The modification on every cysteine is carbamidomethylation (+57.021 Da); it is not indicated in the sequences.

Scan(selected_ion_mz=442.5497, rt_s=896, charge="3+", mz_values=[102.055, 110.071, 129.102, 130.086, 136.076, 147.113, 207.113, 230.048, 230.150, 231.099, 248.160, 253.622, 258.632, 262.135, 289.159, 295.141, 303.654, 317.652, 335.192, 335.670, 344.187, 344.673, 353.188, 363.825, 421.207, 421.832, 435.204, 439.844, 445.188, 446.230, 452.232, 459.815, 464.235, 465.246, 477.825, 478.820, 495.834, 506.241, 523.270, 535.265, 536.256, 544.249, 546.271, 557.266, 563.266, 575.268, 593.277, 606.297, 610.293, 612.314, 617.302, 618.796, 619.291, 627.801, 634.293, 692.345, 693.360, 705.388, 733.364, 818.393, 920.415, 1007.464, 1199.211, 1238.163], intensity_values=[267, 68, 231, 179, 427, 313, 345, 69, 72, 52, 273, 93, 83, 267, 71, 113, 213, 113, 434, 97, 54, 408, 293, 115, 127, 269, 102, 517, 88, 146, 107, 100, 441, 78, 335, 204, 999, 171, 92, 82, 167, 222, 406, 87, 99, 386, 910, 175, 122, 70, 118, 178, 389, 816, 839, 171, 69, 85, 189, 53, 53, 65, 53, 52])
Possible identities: {"AYRN(deam)QVEESTK": "fairly confident, 95%"}
PTMs: deamidation on N4
Chemical formula: C55H88N16O22
Calculated mass: 1324.6259 Da
Share of listed intensity explained: 55%
Backbone bonds with an ion: 9 of 10
From protein: Sarcolemmal membrane-associated protein (SLMAP, Q14BN4)
Position in protein: 533-543
Species: Homo sapiens
Measured neutral mass: 1324.627 Da
Residues whose order the peaks leave open: R3-N4
Marked peaks: 102.055 [immonium E]; 129.102 [y1-H2O]; 130.086 [y1-NH3]; 136.076 [immonium Y]; 147.113 [y1]; 207.113 [a2]; 230.150 [y2-H2O]; 248.160 [y2]; 253.622 [b4²⁺]; 317.652 [b5²⁺]; 335.192 [y3]; 464.235 [y4]; 506.241 [b4]; 546.271 [y9²⁺]; 575.268 [y5-H2O]; 593.277 [y5]; 606.297 [a5]; 618.796 [y10-H2O²⁺]; 619.291 [y10-NH3²⁺]; 627.801 [y10²⁺]; 634.293 [b5]; 692.345 [y6]; 733.364 [b6]

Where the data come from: The biological source of the sample is Homo sapiens. Digestion protease: trypsin. Precursors were fragmented using HCD.